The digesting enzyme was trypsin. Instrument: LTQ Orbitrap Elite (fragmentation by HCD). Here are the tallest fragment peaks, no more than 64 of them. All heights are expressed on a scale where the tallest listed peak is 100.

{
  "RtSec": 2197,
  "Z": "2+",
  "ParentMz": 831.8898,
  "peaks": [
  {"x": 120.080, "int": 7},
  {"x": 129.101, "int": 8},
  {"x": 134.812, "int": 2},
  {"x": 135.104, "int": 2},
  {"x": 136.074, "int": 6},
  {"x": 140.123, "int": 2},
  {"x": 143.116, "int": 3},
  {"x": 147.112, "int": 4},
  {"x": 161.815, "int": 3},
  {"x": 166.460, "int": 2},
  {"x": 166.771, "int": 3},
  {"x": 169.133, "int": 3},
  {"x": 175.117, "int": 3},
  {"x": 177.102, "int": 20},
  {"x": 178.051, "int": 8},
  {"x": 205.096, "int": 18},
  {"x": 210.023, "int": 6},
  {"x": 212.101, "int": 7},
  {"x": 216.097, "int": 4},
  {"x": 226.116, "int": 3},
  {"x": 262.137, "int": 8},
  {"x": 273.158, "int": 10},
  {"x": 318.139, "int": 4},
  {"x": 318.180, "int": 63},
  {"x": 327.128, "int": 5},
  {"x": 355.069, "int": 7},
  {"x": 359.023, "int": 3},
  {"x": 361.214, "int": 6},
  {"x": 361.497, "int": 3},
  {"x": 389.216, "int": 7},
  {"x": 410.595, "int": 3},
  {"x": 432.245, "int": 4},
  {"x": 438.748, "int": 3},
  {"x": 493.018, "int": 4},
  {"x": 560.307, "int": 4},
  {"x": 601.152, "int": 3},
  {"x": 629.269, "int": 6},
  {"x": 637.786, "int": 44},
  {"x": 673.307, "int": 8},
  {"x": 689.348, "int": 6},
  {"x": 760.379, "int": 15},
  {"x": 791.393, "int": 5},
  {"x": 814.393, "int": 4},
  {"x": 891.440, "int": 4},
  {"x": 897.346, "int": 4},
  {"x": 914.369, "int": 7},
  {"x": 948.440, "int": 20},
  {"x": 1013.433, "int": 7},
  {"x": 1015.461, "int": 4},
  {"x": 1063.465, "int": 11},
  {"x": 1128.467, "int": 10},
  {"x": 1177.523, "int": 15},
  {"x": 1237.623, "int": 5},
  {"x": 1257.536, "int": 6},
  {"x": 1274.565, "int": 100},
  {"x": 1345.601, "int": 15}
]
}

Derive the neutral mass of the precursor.
Computed: 1661.765 Da. Method: (m/z − 1.00728) × 2.

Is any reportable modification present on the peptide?
The answer is no.

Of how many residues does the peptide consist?
Its length is 16 residues.

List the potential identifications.
1) GFLAPNDGMAEQAVDK: 99%

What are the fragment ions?
| m/z | ion |
|---|---|
| 1274.565 | y12 |
| 318.180 | b3 |
| 637.786 | y12 2+ |
| 948.440 | y9 |
| 177.102 | a2 |
| 205.096 | b2 |
| 1177.523 | y11 |
| 760.379 | y7 |
| 1345.601 | y13 |
| 1063.465 | y10 |
| 673.307 | y13 2+ |
| 262.137 | y2 |
| 129.101 | y1-H2O |
| 212.101 | int(PN) |
| 120.080 | imm(F) |
| 389.216 | b4 |
| 1257.536 | y12-NH3 |
| 361.214 | y3 |
| 629.269 | y12-NH3 2+ |
| 689.348 | y6 |
| 327.128 | int(PND) |
| 560.307 | y5 |
| 432.245 | y4 |
| 891.440 | y8 |
| 147.112 | y1 |

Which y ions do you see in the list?
y1, y2, y3, y4, y5, y6, y7, y8, y9, y10, y11, y12 and y13.

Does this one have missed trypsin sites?
There are none.

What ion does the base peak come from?
The signal at m/z 1274.565 is annotated y12: the last 12 residues (PNDGMAEQAVDK), charge 1+.

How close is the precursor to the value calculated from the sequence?
By calculation the m/z is 831.8932, which means an error of -4.1 ppm.